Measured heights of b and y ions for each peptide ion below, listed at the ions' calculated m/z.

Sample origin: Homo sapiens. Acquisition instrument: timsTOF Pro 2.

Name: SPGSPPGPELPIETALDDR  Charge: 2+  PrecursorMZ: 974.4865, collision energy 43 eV
'405.173','598' y3+
'426.198','339' b5+
'518.257','999' y4+
'806.368','839' b9+
'819.384','740' y7+
'919.452','919' b10+
'1029.521','945' y9+
'1522.775','598' y14+

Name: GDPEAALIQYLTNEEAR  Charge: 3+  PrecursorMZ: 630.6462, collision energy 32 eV
'360.170','378' y6++
'498.243','654' y8++
'504.241','480' y4+
'541.225','348' b6+
'562.273','400' y9++
'618.284','999' y5+
'654.309','403' b7+
'719.332','367' y6+
'767.393','328' b8+
'810.915','337' y14++
'832.416','326' y7+
'859.441','359' y15++
'895.452','188' b9+
'995.479','386' y8+
'1123.538','276' y9+

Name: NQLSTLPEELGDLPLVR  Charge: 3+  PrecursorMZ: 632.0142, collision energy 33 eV
'484.324','561' y4+
'544.273','45' b5+
'597.408','401' y5+
'619.343','999' y11++
'769.457','438' y7+
'1011.583','418' y9+
'1012.495','401' b9+

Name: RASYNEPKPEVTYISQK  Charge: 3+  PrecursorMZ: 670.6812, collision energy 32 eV
'475.287','185' y4+
'478.241','152' b4+
'532.785','780' y9++
'592.284','490' b5+
'721.326','893' b6+
'818.379','933' b7+
'824.920','681' b14++
'932.465','999' b16++
'1064.562','661' y9+

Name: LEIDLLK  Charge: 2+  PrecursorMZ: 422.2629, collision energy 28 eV
'260.197','999' y2+
'373.281','630' y3+
'471.245','625' b4+
'488.308','539' y4+
'601.392','509' y5+
'730.435','373' y6+

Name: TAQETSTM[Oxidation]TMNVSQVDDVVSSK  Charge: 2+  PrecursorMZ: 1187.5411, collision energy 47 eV
'321.177','543' y3+
'420.245','999' y4+
'531.241','640' b5+
'634.341','815' y6+
'719.321','493' b7+
'749.368','378' y7+
'848.436','460' y8+
'866.356','189' b8+
'976.495','106' y9+
'1098.444','336' b10+

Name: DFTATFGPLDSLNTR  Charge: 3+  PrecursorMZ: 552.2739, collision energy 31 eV
'276.167','292' y2+
'364.150','292' b3+
'390.210','148' y3+
'435.187','379' b4+
'458.248','637' y8++
'486.759','400' y9++
'503.294','345' y4+
'536.235','570' b5+
'560.293','333' y10++
'590.326','495' y5+
'705.353','999' y6+
'740.325','281' b7+
'818.437','281' y7+
'915.489','182' y8+
'972.511','417' y9+
'1065.489','203' b10+
'1119.579','194' y10+

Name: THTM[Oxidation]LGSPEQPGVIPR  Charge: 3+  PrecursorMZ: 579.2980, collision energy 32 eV
'272.172','316' y2+
'385.256','795' y3+
'541.346','999' y5+
'600.281','456' b5+
'638.398','659' y6+
'657.302','476' b6+
'744.334','480' b7+
'766.457','440' y7+

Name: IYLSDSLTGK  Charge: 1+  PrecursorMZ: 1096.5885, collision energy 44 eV
'305.182','879' y3+
'418.266','950' y4+
'620.325','657' y6+
'679.330','999' b6+
'792.414','538' b7+
'893.461','402' b8+

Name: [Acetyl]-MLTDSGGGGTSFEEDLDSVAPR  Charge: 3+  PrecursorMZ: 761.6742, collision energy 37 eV
'272.172','602' y2+
'287.142','680' b2+
'343.209','999' y3+
'388.190','519' b3+
'442.277','580' y4+
'529.309','218' y5+
'644.336','667' y6+
'704.292','458' b7+
'757.420','467' y7+
'761.313','589' b8+
'790.365','445' y15++
'818.335','559' b9+
'847.387','615' y17++
'872.447','462' y8+
'998.940','380' y20++
'1001.490','96' y9+
'1130.532','380' y10+
'1522.702','510' y14+

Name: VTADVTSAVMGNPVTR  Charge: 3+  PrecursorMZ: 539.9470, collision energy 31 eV
'293.669','899' y5++
'375.235','368' y3+
'387.187','598' b4+
'472.288','381' y4+
'486.256','488' b5+
'516.269','458' y10++
'586.331','361' y5+
'643.352','999' y6+
'674.336','364' b7+
'745.373','317' b8+
'774.393','421' y7+
'873.461','348' y8+
'1031.530','277' y10+